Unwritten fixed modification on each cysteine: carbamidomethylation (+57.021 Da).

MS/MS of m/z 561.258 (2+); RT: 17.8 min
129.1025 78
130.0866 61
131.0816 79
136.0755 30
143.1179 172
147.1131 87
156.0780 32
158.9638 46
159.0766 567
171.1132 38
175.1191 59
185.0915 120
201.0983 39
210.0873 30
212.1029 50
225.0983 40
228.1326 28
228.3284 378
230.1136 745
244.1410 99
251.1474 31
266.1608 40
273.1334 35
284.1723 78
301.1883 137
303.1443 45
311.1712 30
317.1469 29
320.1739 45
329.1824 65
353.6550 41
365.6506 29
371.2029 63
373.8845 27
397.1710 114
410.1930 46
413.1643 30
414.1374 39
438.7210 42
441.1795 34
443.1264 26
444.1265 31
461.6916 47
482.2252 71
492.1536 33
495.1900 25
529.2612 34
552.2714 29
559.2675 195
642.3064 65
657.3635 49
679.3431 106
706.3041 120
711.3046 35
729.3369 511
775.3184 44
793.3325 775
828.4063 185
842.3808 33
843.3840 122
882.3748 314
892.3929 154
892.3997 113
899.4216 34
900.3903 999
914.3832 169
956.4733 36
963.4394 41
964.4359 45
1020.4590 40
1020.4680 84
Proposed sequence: TGAVSM[Oxidation]GMSHK
Confidence: confident
Other possibilities: none found
Modifications: oxidation on M6 | Bond coverage: 9 of 10 | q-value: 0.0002 | From protein: Porin (porB_1, A0AAX2J0H0) | Protein positions: 339-349 | Taxon: Kingella kingae | Neutral mass: 1120.501 Da | Order taken from the database: G7-M8
Assigned peaks:
- 129.1025: y1-H2O
- 130.0866: y1-NH3
- 131.0816: a2
- 143.1179: int. AV-CO
- 147.1131: y1
- 159.0766: b2
- 171.1132: int. AV
- 212.1029: b3-H2O
- 225.0983: int. SH
- 228.1326: int. GAV
- 230.1136: b3
- 266.1608: y2-H2O
- 284.1723: y2
- 301.1883: a4
- 311.1712: b4-H2O
- 329.1824: b4
- 353.6550: y6++
- 371.2029: y3
- 397.1710: y7++
- 482.2252: y9++
- 529.2612: precursor-CH4SO++
- 559.2675: y5
- 642.3064: y6-CH4SO
- 706.3041: y6
- 729.3369: y7-CH4SO
- 775.3184: y7-H2O
- 793.3325: y7
- 828.4063: y8-CH4SO
- 892.3997: y8
- 963.4394: y9
- 964.4359: y9 iso1
- 1020.4590: y10

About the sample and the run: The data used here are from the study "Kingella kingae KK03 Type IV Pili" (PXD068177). Organism(s): Kingella kingae PYKK081. Sample details: strain: KK03; genotype: wild type; material: purified type IV pili; medium: chocolate agar. Cleaved with trypsin. Data were collected on Orbitrap Exploris 480.